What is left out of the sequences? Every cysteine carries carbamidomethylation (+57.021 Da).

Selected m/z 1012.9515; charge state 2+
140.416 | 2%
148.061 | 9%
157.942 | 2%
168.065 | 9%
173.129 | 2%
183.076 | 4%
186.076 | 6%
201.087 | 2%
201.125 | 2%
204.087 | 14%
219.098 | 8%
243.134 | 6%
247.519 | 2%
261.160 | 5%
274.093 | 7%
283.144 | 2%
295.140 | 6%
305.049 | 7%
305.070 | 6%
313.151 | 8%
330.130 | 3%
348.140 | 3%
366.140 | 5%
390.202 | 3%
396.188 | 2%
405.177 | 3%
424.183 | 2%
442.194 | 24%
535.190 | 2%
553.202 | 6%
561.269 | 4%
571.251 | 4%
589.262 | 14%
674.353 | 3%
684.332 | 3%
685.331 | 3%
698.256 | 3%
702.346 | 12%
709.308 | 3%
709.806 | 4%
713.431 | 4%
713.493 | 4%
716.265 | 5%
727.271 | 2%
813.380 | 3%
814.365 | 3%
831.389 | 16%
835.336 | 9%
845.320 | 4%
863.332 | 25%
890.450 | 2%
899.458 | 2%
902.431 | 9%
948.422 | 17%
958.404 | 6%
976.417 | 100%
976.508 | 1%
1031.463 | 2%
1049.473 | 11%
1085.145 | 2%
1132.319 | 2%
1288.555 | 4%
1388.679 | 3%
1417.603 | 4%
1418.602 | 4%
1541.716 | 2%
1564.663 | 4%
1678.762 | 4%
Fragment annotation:
148.061: y1
219.098: y2
348.140: y3
1049.473: y9
553.202: b6
716.265: b7
863.332: b8
976.417: b9
1288.555: b12
1417.603: b13
709.308: b13²⁺
1564.663: b14
201.087: y2-H2O
330.130: y3-H2O
1031.463: y9-H2O
535.190: b6-H2O
698.256: b7-H2O
845.320: b8-H2O
958.404: b9-H2O
835.336: a8
948.422: a9
243.134: LE internal
261.160: FI internal
295.140: PSQ-H2O internal
313.151: PSQ internal
390.202: EFL internal
405.177: QEF internal
442.194: PSQE internal
589.262: PSQEF internal
702.346: PSQEFL internal
709.806: b13²⁺ 13C
1418.602: b13 13C
Best candidate: HGAGDDYFIPSQEFLEAE
Confidence in the match: 0.99
Mass error: +4.2 ppm; Backbone bonds with an ion: 10 of 17; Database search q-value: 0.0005; Source protein: SPARC-like protein 1 (Sparcl1, P70663); Neutral mass: 2023.888 Da; Cleavage: one end was not made by the enzyme; Order not fixed by the main ion series: H1-D6, P10-Q12

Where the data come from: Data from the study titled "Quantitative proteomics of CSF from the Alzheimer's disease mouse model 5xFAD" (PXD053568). Organism: Mus musculus. Sample details: material: cerebrospinal fluid. Enzyme used for proteolysis: trypsin. Mass spectrometer Q Exactive HF, fragmentation HCD.